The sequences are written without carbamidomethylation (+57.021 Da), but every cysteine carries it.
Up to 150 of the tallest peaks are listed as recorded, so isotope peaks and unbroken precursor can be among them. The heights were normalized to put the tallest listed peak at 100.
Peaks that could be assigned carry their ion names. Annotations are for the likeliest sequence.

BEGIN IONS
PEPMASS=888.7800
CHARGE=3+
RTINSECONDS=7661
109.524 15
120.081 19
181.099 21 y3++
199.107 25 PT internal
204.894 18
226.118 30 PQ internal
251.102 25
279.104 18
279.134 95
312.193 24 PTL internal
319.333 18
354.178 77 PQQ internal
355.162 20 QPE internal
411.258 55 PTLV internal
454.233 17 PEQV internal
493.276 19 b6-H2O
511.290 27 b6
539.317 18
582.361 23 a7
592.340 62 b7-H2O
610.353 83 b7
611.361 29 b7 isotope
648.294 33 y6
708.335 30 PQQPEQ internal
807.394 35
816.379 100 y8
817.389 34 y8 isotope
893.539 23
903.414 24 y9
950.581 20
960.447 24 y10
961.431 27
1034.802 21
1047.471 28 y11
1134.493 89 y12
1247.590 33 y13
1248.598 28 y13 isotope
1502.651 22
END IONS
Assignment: GAAPTLVPQQPEQVLSSGSPAASEARD picked at isotope +1 - 0.85 or another sequence or form - 0.15
Modifications: none
Chemical formula: C112H183N33O42
Explained intensity: 72%
Cleavages seen: 10 of 26
Protein: Pro-interleukin-16 (IL16, Q14005)
Protein positions: 890-916

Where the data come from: Taxonomy: Homo sapiens. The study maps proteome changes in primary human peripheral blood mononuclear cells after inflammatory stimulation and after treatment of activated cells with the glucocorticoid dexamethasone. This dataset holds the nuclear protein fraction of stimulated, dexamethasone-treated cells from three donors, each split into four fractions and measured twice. Experimental condition: material: peripheral blood mononuclear cells; treatment: inflammatory stimulation plus dexamethasone; extract: nuclear proteins; method: Q Exactive LC-MS/MS. The fragmentation method was HCD.